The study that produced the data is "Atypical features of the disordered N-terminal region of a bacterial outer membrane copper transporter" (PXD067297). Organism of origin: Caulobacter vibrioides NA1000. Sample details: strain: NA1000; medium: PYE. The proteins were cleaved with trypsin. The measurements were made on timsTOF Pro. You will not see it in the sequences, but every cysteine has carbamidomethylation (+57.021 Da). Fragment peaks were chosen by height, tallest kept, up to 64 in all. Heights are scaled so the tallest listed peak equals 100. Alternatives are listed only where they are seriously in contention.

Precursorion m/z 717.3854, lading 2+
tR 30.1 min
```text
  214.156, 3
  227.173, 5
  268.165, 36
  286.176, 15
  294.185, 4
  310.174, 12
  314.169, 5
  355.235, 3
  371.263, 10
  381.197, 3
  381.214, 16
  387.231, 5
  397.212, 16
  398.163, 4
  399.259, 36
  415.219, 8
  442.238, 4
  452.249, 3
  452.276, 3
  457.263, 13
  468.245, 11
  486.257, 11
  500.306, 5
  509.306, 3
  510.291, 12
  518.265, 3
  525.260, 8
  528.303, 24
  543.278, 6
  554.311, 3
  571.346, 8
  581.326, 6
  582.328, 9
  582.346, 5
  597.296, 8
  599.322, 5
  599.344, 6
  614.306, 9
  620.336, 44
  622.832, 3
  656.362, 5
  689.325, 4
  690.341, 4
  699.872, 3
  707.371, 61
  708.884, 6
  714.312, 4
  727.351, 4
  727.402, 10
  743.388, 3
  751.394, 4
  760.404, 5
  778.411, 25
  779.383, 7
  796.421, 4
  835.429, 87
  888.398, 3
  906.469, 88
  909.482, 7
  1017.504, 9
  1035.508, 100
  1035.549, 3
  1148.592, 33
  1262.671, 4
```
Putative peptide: ATLIEAGASPAAAYK
Confidence: 99%
Alternative assignments: none close
Chemical formula: C64H104N16O21 | Theoretical neutral mass: 1432.7562 Da | Intensity explained: 80% | Bond coverage: 10 of 14 | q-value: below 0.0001 | From protein: Glutamate 5-kinase (proB, B8GYI6) | Position in protein: 262-276 | Measured neutral mass: 1432.756 Da | Residues whose order the peaks leave open: A1-L3, P10-A11, Y14-K15
Assigned peaks:
- 227.173: internal LI
- 268.165: b(3)-H2O
- 286.176: b(3)
- 310.174: y(2)
- 314.169: internal IEA
- 371.263: a(4)
- 381.197: y(8)-NH3++
- 381.214: y(3)
- 399.259: b(4)
- 452.249: y(4)
- 457.263: internal TLIE
- 500.306: a(5)
- 510.291: b(5)-H2O
- 518.265: y(11)++
- 528.303: b(5)
- 571.346: a(6)
- 581.326: b(6)-H2O
- 599.344: b(6)
- 620.336: y(6)
- 622.832: y(13)-NH3++
- 656.362: b(7)
- 690.341: y(7)-NH3
- 707.371: y(7)
- 708.884: precursor-NH3++
- 727.402: b(8)
- 760.404: y(8)-H2O
- 778.411: y(8)
- 796.421: b(9)-H2O
- 835.429: y(9)
- 906.469: y(10)
- 1017.504: y(11)-H2O
- 1035.508: y(11)
- 1035.549: b(12)-H2O
- 1148.592: y(12)